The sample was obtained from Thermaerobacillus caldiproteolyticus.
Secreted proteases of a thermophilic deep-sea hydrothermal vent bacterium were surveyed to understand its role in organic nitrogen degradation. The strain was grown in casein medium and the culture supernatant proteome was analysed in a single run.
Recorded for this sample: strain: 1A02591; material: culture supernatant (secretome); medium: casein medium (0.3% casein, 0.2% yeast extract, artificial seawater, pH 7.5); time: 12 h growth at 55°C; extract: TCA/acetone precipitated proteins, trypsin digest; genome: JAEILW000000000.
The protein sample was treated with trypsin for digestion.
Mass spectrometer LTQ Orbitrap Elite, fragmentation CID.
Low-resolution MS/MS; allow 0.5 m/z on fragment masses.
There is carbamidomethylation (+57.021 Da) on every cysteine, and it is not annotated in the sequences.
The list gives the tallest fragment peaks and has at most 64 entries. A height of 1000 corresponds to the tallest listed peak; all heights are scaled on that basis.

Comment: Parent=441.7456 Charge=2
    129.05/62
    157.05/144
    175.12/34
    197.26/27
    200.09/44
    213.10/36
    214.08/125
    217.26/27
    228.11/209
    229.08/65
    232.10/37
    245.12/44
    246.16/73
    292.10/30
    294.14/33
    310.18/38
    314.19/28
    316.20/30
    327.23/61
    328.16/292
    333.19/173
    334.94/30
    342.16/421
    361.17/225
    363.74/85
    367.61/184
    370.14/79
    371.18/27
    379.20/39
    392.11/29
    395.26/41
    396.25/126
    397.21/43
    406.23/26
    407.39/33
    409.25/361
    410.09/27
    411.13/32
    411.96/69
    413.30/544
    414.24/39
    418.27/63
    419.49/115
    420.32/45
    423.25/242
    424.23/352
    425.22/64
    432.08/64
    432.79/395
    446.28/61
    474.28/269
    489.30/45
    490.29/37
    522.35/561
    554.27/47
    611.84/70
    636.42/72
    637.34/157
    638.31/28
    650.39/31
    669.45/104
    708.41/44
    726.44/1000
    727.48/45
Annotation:
y1+ 175.12
y2+ 246.16
y3+ 409.25
y4+ 522.35
y5+ 669.45
y6+ 726.44
y6++ 363.74
y7++ 413.30
b2+ 157.05
b3+ 214.08
b4+ 361.17
b5+ 474.28
b6+ 637.34
b7+ 708.41
y2-H2O+ 228.11
a2+ 129.05
a4+ 333.19
a5+ 446.28
precursor-H2O++ 432.79
y3+ isotope 410.09
b6+ isotope 638.31
y6+ isotope 727.48
Candidate: GVGFLYAR, confident, 99%
Modified residues: none | Chemical formula: C42H63N11O10 | Backbone bonds with an ion: 7 of 7 | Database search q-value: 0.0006 | Protein match: cysteine desulfurase (HNR31_000356, A0A7V9Z3Y6) | Position in protein: 208-215 | Order not fixed by the main ion series: none